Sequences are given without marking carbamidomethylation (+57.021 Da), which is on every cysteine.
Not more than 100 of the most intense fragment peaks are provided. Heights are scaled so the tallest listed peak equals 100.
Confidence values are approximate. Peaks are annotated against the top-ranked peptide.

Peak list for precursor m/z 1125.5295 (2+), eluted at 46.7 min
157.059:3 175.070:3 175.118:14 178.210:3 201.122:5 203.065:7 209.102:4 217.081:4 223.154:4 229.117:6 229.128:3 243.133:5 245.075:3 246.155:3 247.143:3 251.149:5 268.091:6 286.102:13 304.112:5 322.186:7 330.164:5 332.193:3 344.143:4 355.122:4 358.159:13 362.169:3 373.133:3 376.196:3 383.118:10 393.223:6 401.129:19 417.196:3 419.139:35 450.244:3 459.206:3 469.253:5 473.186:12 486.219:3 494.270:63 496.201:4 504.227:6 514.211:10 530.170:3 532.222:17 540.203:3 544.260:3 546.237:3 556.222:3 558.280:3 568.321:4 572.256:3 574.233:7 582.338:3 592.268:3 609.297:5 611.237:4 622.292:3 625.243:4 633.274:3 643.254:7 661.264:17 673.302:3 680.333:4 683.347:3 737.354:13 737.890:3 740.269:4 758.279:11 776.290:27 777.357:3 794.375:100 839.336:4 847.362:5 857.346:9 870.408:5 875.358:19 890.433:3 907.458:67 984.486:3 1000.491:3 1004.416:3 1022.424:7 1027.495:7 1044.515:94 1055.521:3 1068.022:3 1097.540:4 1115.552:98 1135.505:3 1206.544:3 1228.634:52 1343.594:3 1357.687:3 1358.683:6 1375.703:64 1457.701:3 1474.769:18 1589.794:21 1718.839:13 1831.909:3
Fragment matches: a2+ = 175.070, y1+ = 175.118, internal DL-CO = 201.122, b2+ = 203.065, internal AH = 209.102, internal TD = 217.081, internal HI-CO = 223.154, internal DL = 229.117, y2-NH3+ = 229.128, internal LE = 243.133, internal ED = 245.075, y2+ = 246.155, internal VF = 247.143, internal HI = 251.149, b3-H2O+ = 286.102, b3+ = 304.112, internal LAH = 322.186, internal TDL = 330.164, internal FLA = 332.193, internal EDV = 344.143, internal DLE = 358.159, internal DVF = 362.169, y3-NH3+ = 376.196, y3+ = 393.223, b4-H2O+ = 401.129, internal STDL = 417.196, b4+ = 419.139, internal TDLE = 459.206, internal FLAH = 469.253, internal DLED = 473.186, y4+ = 494.270, a5+ = 504.227, b5-H2O+ = 514.211, b5+ = 532.222, y11++ = 558.280, y5-NH3+ = 592.268, y5+ = 609.297, a6+ = 633.274, b6-H2O+ = 643.254, b6+ = 661.264, y6+ = 680.333, y7+ = 737.354, y14++ = 737.890, b7-H2O+ = 758.279, b7+ = 776.290, y8+ = 794.375, a8+ = 847.362, b8-H2O+ = 857.346, b8+ = 875.358, y9-NH3+ = 890.433, y9+ = 907.458, b9-H2O+ = 1004.416, b9+ = 1022.424, y10-NH3+ = 1027.495, y10+ = 1044.515, y20++ = 1068.022, y11-H2O+ = 1097.540, y11+ = 1115.552, b10+ = 1135.505, b11+ = 1206.544, y12+ = 1228.634, b12+ = 1343.594, y13-H2O+ = 1357.687, y13-NH3+ = 1358.683, y13+ = 1375.703, y14+ = 1474.769, y15+ = 1589.794, y16+ = 1718.839, y17+ = 1831.909
Peptide matches:
#1 N[Deamidated]STDLEDVFLAHIGGADTFAR (0.99)
Modified residues: deamidation on N1; Calculated mass: 2249.0600 Da; Share of listed intensity explained: 90%; Residues whose order the peaks leave open: none

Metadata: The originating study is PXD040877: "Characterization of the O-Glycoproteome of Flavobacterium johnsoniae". In terms of species, the sample is from Flavobacterium johnsoniae UW101. Sample conditions: strain: UW101; material: soluble fraction; extract: SDS-PAGE gel bands, trypsin digest. Cleaved with trypsin. Acquisition instrument: Orbitrap Fusion Lumos.